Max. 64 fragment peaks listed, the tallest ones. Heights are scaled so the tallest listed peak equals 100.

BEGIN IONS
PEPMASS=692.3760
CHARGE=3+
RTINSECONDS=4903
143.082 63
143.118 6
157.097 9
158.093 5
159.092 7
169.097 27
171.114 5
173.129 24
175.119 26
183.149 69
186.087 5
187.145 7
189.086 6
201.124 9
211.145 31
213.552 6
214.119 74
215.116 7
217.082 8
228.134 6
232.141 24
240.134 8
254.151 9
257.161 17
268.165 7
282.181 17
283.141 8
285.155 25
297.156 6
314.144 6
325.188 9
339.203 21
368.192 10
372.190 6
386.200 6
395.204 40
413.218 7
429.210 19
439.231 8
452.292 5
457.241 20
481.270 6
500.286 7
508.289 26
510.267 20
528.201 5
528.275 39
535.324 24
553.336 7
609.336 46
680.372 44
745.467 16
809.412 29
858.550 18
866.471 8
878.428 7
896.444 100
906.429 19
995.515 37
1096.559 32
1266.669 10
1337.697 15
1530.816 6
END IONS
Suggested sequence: AAAASGVPIAGLTVSEATIYGR (prob. 99%)
PTMs: none; Calculated mass: 2074.1059 Da; Explained intensity: 79%; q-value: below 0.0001; Order not shown by the fragments: P8-I9
Assigned peaks:
* 175.119 = y1
* 232.141 = y2
* 395.204 = y3
* 508.289 = y4
* 609.336 = y5
* 680.372 = y6
* 809.412 = y7
* 896.444 = y8
* 995.515 = y9
* 1096.559 = y10
* 1266.669 = y12
* 1337.697 = y13
* 143.082 = b2
* 214.119 = b3
* 285.155 = b4
* 372.190 = b5
* 429.210 = b6
* 528.275 = b7
* 866.471 = b11
* 158.093 = y1-NH3
* 215.116 = y2-NH3
* 878.428 = y8-H2O
* 1530.816 = y15-NH3
* 510.267 = b7-H2O
* 257.161 = a4
* 500.286 = a7
* 143.118 = int. GL-CO
* 157.097 = int. GV
* 171.114 = int. GL
* 173.129 = int. TV-CO
* 183.149 = int. PI-CO
* 189.086 = int. SE-CO
* 201.124 = int. TV
* 211.145 = int. PI
* 217.082 = int. SE
* 254.151 = int. GVP
* 282.181 = int. PIA
* 339.203 = int. PIAG
* 553.336 = int. PIAGLT

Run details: Sample: Microbacterium sp. Sample details: strain: HG3. Enzyme: trypsin. These spectra were measured on Q Exactive HF.